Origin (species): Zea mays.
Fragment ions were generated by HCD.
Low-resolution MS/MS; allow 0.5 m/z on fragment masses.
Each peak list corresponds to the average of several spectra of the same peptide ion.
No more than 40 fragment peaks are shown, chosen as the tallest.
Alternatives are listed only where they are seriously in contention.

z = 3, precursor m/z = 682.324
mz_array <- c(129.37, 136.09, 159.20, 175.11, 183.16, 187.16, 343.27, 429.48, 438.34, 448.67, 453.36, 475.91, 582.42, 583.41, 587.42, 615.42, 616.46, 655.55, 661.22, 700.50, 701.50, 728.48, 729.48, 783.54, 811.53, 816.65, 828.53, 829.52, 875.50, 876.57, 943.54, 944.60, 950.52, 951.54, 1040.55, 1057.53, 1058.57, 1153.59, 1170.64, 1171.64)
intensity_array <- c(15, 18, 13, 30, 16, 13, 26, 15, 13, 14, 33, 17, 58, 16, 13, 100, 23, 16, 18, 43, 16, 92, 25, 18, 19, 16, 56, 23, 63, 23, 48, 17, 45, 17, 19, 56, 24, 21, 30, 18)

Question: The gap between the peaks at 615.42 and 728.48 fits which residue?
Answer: The residue mass of leucine or isoleucine (L/I) is 113.08, which matches the gap of 113.06.

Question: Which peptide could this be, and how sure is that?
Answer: RQESNLM(ox)LNDFVEMFR (confidence 0.99)

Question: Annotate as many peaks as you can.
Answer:
* 175.11 = y1
* 453.36 = y3
* 582.42 = y4
* 828.53 = y6
* 943.54 = y7
* 1057.53 = y8
* 1170.64 = y9
* 816.65 = y13 2+
* 615.42 = b5
* 728.48 = b6
* 875.50 = b7
* 438.34 = b7 2+
* 811.53 = y6-NH3
* 1040.55 = y8-NH3
* 1153.59 = y9-NH3
* 587.42 = a5
* 700.50 = a6
* 583.41 = y4 isotope
* 616.46 = b5 isotope
* 729.48 = b6 isotope
* 829.52 = y6 isotope
* 876.57 = b7 isotope
* 944.60 = y7 isotope
* 1058.57 = y8 isotope
* 1171.64 = y9 isotope

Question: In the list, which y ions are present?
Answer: y1, y3, y4, y6, y7, y8, y9 and y13.

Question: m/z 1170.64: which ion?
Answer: m/z 1170.64 represents y9, namely the last 9 residues (LNDFVEMFR), charge 1+.

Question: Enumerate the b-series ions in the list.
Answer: b5, b6 and b7.